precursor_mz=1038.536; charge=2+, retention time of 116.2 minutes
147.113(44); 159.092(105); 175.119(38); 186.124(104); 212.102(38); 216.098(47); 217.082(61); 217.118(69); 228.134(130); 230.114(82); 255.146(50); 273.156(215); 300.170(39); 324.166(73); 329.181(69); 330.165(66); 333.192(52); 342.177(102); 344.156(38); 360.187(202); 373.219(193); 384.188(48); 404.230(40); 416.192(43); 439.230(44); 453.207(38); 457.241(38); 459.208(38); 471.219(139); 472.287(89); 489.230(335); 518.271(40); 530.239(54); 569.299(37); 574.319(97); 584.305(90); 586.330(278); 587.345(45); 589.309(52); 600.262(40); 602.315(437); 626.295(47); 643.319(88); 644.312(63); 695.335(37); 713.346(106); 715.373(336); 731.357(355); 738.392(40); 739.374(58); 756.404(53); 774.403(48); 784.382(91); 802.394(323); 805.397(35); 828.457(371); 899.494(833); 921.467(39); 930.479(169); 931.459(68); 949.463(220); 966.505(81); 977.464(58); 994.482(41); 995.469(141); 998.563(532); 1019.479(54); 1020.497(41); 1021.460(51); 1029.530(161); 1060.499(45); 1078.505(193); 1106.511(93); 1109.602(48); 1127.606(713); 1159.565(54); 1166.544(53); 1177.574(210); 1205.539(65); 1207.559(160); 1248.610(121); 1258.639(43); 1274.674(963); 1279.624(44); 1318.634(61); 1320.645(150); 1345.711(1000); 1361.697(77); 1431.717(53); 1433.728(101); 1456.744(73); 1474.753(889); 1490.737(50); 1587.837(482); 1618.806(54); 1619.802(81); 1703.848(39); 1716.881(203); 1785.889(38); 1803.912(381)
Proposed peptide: SGKSELEAFEVALENVRPT [0.99]
Theoretical neutral mass: 2075.0535 Da; Matched intensity: 80%; Cleavages seen: 16 of 18; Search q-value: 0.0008; Cleavage: one end was not made by the enzyme
Peak identities:
y2	217.118
y3	373.219
y4	472.287
y5	586.330
y6	715.373
y7	828.457
y8	899.494
y9	998.563
y10	1127.606
y11	1274.674
y12	1345.711
y13	1474.753
y14	1587.837
y15	1716.881
y16	1803.912
y17(2+)	966.505
b3	273.156
b4	360.187
b5	489.230
b6	602.315
b7	731.357
b8	802.394
b9	949.463
b10	1078.505
b11	1177.574
b12	1248.610
b13	1361.697
b14	1490.737
b16	1703.848
b17(2+)	930.479
y5-17	569.299
y10-18	1109.602
y13-18	1456.744
y16-18	1785.889
b3-18	255.146
b4-18	342.177
b5-18	471.219
b6-18	584.305
b7-18	713.346
b8-18	784.382
b9-18	931.459
b10-18	1060.499
b11-18	1159.565
b17-18(2+)	921.467
a6	574.319
a8	774.403
prec-18(2+)	1029.530
int(GK)	186.124
int(SE)	217.082
int(SEL)	330.165
int(SELE)	459.208

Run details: Digestion: trypsin. MS instrument: Q Exactive HF | fragmentation: HCD.